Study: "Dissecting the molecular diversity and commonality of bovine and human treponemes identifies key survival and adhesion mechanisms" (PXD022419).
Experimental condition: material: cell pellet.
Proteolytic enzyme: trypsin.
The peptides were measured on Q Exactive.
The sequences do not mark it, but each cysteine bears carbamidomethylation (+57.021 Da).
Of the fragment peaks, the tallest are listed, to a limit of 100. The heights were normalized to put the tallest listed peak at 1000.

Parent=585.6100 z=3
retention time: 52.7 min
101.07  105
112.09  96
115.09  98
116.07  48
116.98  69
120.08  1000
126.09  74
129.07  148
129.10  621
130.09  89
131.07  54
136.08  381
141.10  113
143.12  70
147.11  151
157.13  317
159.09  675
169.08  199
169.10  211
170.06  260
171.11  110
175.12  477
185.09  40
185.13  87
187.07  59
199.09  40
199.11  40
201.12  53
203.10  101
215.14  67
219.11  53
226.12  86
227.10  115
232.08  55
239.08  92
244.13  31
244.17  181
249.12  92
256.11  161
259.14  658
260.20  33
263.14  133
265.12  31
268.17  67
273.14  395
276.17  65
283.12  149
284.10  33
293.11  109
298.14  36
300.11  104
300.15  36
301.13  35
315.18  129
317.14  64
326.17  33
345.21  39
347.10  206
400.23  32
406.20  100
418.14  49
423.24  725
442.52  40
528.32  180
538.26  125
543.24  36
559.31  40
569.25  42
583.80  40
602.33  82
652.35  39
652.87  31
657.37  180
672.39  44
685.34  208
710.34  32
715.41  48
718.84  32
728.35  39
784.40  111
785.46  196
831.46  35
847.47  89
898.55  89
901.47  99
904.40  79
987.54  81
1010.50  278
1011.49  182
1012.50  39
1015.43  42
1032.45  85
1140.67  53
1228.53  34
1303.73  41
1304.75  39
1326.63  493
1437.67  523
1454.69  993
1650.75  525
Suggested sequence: NWQCRPEVFDFTR
Probability: 0.99
Runners-up: none in contention
Modified residues: only the fixed ones
Intensity explained: 50%
Backbone bonds with an ion: 10 of 12
Precursor neutral mass: 1753.808 Da
Order not fixed by the main ion series: N1-W2, P6-E7
Explained peaks: 120.08 is Imm-F, 1454.69 is y11, 423.24 is y3, 159.09 is Imm-W, 259.14 is y2-NH3, 1437.67 is y11-NH3, 1326.63 is y10, 175.12 is y1, 273.14 is a2, 1010.50 is y8, 685.34 is y5, 283.12 is b2-H2O, 538.26 is y4, 227.10 is internal PE, 784.40 is y6, 101.07 is Imm-Q, 406.20 is y3-NH3, 112.09 is Imm-R-NH3, 249.12 is internal FT, 276.17 is y2, 317.14 is internal CR, 583.80 is y9++, 199.11 is internal PE-CO, 543.24 is internal CRPE, 301.13 is b2, 284.10 is b2-NH3, 326.17 is internal PEV, 718.84 is y11-H2O++
Looks chimeric with: AIDSILDVTPK (2+, m/z 586.33): 147.11 is y1, 185.13 is b2, 244.17 is y2, 345.21 is y3, 559.31 is y5, 672.39 is y6, 987.54 is y9